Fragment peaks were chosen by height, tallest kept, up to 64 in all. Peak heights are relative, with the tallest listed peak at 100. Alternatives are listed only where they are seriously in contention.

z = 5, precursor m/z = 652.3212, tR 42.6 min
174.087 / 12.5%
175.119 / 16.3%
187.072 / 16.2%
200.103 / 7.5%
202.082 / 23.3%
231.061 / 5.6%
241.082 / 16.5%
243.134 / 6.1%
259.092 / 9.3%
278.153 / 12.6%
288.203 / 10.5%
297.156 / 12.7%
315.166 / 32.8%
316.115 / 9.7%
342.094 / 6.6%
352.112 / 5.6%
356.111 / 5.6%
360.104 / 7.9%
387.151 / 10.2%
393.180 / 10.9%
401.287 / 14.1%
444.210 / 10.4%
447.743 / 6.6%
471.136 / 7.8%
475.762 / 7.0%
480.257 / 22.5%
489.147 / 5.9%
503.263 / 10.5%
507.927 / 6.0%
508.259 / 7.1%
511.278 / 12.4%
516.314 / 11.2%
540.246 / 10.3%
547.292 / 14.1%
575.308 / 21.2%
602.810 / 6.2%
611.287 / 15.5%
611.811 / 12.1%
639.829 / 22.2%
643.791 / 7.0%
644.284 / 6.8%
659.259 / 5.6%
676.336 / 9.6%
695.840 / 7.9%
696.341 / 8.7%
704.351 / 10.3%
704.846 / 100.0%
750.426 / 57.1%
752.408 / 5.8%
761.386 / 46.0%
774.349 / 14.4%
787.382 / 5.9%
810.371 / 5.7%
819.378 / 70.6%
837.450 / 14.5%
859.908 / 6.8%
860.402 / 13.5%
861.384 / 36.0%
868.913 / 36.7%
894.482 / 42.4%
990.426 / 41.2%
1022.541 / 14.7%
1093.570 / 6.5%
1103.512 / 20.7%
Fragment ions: y1 at 175.119, GE internal at 187.072, AQ internal at 200.103, DD internal at 231.061, EE-H2O internal at 241.082, EE internal at 259.092, y2 at 288.203, GEE internal at 316.115, EDD-H2O internal at 342.094, EDD internal at 360.104, QEE internal at 387.151, y3 at 401.287, y8 2+ at 447.743, b8 2+ at 475.762, b4 at 480.257, EEDD internal at 489.147, y9-NH3 2+ at 503.263, y14 3+ at 507.927, y14 3+ isotope at 508.259, b9 2+ at 511.278, y4 at 516.314, y10 2+ at 547.292, b10 2+ at 575.308, y11-H2O 2+ at 602.810, y11 2+ at 611.811, b11 2+ at 639.829, y12 2+ at 676.336, b12-NH3 2+ at 695.840, b12-NH3 2+ isotope at 696.341, b12 2+ at 704.351, y13 2+ at 704.846, y6 at 750.426, y14 2+ at 761.386, b14-H2O 2+ at 810.371, b14 2+ at 819.378, b15-H2O 2+ at 859.908, b15-NH3 2+ at 860.402, b15 2+ at 868.913, y8 at 894.482, y9 at 1022.541, y10 at 1093.570
Peptide: DKVHPM(+15.99)ILAQEEDDVLGEEAQGSPHDIIR, confident
Modified residues: oxidation on M6; Formula: C138H221N39O50S; Mass error: +0.8 ppm; Backbone bonds with an ion: 19 of 28; From protein: Methyltransferase-like protein 22 (METTL22, Q9BUU2); Organism: Homo sapiens; Measured neutral mass: 3256.570 Da; Order not fixed by the main ion series: D1-H4, P5-L8, G22-S23, P24-H25

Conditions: The sample analysed here came from Homo sapiens. The protease here was trypsin. Tandem mass spectra were obtained by HCD.